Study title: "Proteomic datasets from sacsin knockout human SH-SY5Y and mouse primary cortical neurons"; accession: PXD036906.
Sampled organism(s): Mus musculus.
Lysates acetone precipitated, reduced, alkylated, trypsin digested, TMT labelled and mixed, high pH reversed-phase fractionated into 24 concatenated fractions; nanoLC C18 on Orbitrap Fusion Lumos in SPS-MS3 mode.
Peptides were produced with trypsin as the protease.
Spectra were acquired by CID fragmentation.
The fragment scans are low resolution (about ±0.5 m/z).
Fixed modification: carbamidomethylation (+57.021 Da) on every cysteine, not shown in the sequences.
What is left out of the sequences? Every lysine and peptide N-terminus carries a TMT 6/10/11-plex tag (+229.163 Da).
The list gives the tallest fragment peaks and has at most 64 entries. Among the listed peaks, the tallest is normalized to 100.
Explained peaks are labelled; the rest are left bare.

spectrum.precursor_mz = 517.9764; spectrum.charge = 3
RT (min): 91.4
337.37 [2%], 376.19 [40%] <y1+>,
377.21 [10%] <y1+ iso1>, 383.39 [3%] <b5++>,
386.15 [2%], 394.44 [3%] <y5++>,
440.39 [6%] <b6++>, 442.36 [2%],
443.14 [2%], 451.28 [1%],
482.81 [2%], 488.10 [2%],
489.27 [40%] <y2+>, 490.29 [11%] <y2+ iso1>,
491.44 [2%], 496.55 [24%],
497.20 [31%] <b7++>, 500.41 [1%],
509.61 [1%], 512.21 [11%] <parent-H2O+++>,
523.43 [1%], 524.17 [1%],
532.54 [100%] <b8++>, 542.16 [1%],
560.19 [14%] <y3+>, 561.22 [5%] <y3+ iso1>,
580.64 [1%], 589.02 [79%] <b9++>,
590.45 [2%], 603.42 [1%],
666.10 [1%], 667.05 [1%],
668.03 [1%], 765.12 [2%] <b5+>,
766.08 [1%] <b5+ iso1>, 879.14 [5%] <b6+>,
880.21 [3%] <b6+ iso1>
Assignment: SADYVNLALK (0.99)
Mods: only the fixed ones; Molecular formula: C65[13C]8H120N14[15N]2O20; Calculated monoisotopic mass: 1550.9074 Da; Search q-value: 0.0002; Measured neutral mass: 1550.907 Da